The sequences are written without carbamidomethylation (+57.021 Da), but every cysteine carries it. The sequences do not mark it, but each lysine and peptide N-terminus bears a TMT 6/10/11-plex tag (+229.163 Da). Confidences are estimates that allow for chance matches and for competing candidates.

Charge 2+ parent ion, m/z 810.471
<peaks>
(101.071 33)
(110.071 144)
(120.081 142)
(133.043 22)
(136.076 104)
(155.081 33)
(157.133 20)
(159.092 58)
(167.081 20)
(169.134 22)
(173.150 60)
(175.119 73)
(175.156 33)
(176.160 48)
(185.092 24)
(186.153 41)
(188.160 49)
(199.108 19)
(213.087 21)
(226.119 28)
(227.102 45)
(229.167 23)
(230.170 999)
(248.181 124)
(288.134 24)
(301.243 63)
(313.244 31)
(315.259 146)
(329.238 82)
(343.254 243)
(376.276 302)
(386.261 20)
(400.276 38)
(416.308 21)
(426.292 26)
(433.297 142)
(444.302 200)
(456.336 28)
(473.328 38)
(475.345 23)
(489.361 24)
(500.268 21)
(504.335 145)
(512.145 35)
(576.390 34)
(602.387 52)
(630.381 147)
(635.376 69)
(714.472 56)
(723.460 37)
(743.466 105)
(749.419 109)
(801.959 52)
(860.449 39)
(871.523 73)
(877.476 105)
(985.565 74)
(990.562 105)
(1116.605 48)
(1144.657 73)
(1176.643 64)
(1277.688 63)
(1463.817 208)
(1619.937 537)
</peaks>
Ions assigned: 101.071: immonium Q, 159.092: immonium W, 230.170: tag ion, 288.134: internal TW, 315.259: a(1), 343.254: b(1), 376.276: y(1), 416.308: a(2), 426.292: b(2)-H2O, 433.297: y(2), 444.302: b(2), 504.335: y(3), 602.387: a(3), 630.381: b(3), 635.376: y(4), 743.466: b(4), 749.419: y(5), 801.959: precursor-NH3 2+, 860.449: y(6)-NH3, 871.523: b(5), 877.476: y(6), 985.565: b(6), 990.562: y(7), 1116.605: b(7), 1176.643: y(8), 1277.688: y(9), 1619.937: precursor
Likeliest peptide: LTWLQNMAGK 0.99
Modifications: only the fixed ones | Elemental formula: C68[13C]8H124N16[15N]2O18S | Theoretical neutral mass: 1618.9271 Da | Stretches of unproven order: none

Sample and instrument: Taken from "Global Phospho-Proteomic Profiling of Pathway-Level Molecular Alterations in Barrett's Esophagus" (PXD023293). This one is from Homo sapiens. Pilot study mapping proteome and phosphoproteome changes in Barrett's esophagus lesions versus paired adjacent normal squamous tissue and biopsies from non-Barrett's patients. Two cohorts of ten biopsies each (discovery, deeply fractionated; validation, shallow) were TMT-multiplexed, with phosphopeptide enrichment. Sample details: material: esophageal biopsy; multiplexed: Barrett's esophagus, paired adjacent normal and non-Barrett's control biopsies. Cleavage enzyme: trypsin. Analysis was carried out on Q Exactive HF-X. Where isotope peaks gave a fragment's charge, it was converted to its singly charged m/z.